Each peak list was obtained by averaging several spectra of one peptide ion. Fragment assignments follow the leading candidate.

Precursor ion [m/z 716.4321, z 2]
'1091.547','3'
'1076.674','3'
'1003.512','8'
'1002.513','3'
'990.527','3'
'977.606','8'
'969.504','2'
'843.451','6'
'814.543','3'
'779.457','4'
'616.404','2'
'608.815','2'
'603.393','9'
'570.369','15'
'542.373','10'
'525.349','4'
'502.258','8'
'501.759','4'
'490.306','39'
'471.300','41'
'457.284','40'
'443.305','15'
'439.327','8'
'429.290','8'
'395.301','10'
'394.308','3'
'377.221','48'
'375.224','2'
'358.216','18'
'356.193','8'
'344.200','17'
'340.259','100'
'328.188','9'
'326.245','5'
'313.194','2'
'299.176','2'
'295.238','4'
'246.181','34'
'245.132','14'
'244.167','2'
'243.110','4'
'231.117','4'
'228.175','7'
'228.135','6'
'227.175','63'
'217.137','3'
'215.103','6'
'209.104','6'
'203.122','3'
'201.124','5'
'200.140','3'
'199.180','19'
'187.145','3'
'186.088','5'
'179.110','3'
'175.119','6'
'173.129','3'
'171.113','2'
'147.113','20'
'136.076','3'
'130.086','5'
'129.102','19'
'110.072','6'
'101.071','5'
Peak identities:
Q immonium	101.07
y1-H2O	129.10
y1-NH3	130.09
Y immonium	136.08
y1	147.11
a2	200.14
b2	228.14
b3	356.19
y3	375.22
y5	616.40
y7	814.54
y8	977.61
y9	1076.67
Rank 1: INQVYVVLKVEK [90%]
PTMs: none; Backbone bonds with an ion: 7 of 11; From protein: Ribosome hibernation promoting factor (hpf, P0AFX0)

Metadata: The analysed material came from Escherichia coli. Frag. method: HCD.